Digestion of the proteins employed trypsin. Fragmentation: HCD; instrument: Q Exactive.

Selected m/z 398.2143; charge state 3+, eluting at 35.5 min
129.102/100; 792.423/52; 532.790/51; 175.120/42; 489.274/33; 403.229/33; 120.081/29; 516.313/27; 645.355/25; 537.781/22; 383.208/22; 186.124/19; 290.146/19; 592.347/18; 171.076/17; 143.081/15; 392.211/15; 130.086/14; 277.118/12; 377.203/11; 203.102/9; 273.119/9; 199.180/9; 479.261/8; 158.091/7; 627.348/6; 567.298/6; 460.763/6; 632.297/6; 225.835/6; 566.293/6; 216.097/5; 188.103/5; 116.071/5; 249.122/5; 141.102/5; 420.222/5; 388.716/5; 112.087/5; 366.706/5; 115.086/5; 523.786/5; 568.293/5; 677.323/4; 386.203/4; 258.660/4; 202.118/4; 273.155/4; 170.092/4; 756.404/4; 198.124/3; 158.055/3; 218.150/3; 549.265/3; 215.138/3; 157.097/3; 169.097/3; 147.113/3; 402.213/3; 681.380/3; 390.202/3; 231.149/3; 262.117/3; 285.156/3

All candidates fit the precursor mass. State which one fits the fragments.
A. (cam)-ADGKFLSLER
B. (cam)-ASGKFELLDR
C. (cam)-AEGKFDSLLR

B, (cam)-ASGKFELLDR. Looking at matched b and y ions, we get 2 for A, 14 for B and 2 for C.

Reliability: 0.85
Assignments: 175.120 y1 | 290.146 y2 | 403.229 y3 | 202.118 y3 2+ | 516.313 y4 | 258.660 y4 2+ | 645.355 y5 | 792.423 y6 | 460.763 y7 2+ | 489.274 y8 2+ | 532.790 y9 2+ | 216.097 b2 | 273.119 b3 | 677.323 b6 | 158.091 y1-NH3 | 386.203 y3-NH3 | 627.348 y5-H2O | 523.786 y9-H2O 2+ | 188.103 a2 | 392.211 prec-H2O 3+ | 186.124 internal GK | 249.122 internal FE-CO | 273.155 internal SGK | 277.118 internal FE | 390.202 internal FEL | 420.222 internal SGKF | 112.087 imm(R-NH3) | 120.081 imm(F)